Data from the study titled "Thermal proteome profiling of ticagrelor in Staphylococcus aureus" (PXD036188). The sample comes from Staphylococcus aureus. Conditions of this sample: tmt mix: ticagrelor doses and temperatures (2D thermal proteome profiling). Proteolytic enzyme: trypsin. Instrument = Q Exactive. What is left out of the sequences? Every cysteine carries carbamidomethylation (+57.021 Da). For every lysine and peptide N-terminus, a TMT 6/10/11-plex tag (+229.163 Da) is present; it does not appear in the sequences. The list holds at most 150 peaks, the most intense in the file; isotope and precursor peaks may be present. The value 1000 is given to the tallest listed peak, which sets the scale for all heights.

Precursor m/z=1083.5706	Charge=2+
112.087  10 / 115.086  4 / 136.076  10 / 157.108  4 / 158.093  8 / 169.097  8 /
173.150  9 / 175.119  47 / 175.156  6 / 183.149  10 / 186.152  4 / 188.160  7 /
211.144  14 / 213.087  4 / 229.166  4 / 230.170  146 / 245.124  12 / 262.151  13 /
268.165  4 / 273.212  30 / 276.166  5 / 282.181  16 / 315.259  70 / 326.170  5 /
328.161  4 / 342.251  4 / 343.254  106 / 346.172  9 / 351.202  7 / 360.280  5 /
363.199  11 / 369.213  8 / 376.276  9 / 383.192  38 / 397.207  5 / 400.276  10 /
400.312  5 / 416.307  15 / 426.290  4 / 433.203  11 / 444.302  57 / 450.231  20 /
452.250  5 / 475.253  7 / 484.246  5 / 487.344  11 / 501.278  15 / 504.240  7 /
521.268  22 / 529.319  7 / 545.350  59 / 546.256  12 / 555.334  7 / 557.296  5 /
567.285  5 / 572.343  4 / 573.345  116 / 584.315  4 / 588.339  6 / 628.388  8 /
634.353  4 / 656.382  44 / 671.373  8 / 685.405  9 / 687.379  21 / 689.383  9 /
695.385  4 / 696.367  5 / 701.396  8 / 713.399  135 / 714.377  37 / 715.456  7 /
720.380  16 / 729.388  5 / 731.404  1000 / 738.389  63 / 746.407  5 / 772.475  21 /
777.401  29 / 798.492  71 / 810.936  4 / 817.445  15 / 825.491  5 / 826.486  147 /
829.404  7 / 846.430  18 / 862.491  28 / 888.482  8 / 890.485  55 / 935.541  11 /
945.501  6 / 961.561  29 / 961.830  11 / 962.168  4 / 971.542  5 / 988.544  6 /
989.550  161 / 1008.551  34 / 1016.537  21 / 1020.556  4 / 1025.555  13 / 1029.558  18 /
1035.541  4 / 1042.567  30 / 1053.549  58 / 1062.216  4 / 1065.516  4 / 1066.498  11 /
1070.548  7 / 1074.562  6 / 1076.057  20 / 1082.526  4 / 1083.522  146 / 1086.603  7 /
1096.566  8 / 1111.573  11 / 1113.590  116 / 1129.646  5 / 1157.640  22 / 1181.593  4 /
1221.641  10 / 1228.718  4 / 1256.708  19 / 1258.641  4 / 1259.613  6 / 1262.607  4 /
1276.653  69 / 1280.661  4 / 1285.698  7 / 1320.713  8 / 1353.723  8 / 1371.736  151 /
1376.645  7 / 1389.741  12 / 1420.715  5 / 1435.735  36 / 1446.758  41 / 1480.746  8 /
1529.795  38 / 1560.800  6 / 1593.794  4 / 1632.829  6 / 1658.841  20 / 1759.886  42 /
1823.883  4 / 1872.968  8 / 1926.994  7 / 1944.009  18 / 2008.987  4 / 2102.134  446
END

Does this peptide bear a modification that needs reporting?
Yes. To report: oxidation on M4.

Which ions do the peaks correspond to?
y1 +R at 175.119, y2 +S at 262.151, y3 +T at 363.199, y4 +S at 450.231, y5 +A at 521.268, y6 +L at 634.353, y7 +P at 731.404, y8 +D at 846.430, y9 +V at 945.501, y10 +A at 1016.537, y11 +P at 1113.590, y11^2 at 557.296, y12 +Y at 1276.653, y13 +I at 1389.741, y14 +G at 1446.758, y15 +M(ox) at 1593.794, y17 +TE at 1823.883, b1 +L at 343.254, b2 +T at 444.302, b3 +E at 573.345, b4 +M(ox) at 720.380, b5 +G at 777.401, b6 +I at 890.485, b7 +Y at 1053.549, b9 +PA at 1221.641, b10 +V at 1320.713, b11 +D at 1435.735, y1-H2O at 157.108, y1-NH3 at 158.093, y2-NH3 at 245.124, y3-NH3 at 346.172, y4-NH3 at 433.203, y5-NH3 at 504.240, y7-H2O at 713.399, y7-NH3 at 714.377, y8-NH3 at 829.404, y11-NH3 at 1096.566, y12-H2O at 1258.641, y13-H2O at 1371.736, y15-CH4SO at 1529.795, y16-CH4SO at 1658.841, y17-CH4SO at 1759.886, b2-H2O at 426.290, b3-H2O at 555.334, b4-CH4SO at 656.382, b6-CH4SO at 826.486, b7-CH4SO at 989.550, b7-H2O at 1035.541, b8-CH4SO at 1086.603, b9-CH4SO at 1157.640, b10-CH4SO at 1256.708, a1 at 315.259, a2 at 416.307, a3 at 545.350, a6 at 862.491, a7 at 1025.555, prec-H2O^2 at 1074.562, internal-PA at 169.097, internal-PL-CO at 183.149, internal-PL at 211.144, internal-DP at 213.087, internal-PAV at 268.165, internal-PLA at 282.181, internal-DPL at 326.170, internal-PLAS at 369.213, internal-PAVD at 383.192, internal-DPLA at 397.207, R-NH3 immonium at 112.087, Y immonium at 136.076, whole tag at 230.170

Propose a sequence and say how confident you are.
LTEM(ox)GIYPAVDPLASTSR [0.99]

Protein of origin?
ATP synthase subunit beta (atpD, P63679), residues 332 to 349.